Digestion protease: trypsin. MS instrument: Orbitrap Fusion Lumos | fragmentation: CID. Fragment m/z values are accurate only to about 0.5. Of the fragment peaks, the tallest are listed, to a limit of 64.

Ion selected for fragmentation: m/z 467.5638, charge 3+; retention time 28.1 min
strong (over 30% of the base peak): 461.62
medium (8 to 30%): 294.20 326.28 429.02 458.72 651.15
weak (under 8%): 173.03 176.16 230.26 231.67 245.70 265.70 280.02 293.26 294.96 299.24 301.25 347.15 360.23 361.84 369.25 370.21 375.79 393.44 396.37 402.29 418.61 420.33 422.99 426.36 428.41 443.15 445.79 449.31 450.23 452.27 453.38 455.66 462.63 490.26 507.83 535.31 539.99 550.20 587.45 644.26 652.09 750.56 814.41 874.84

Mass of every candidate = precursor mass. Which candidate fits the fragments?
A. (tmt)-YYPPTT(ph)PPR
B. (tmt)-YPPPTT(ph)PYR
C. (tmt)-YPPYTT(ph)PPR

Chosen: C ((tmt)-YPPYTT(ph)PPR). Tally of matched b and y ions: 7 for A, 4 for B and 9 for C.

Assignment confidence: high
Fragment annotation:
m/z 369.25: y3
m/z 550.20: y4
m/z 651.15: y5
m/z 326.28: y5++
m/z 393.44: b1
m/z 490.26: b2
m/z 587.45: b3
m/z 294.20: b3++
m/z 750.56: b4
m/z 375.79: b4++
m/z 426.36: b5++
m/z 461.62: precursor-H2O+++
m/z 370.21: y3 isotope
m/z 652.09: y5 isotope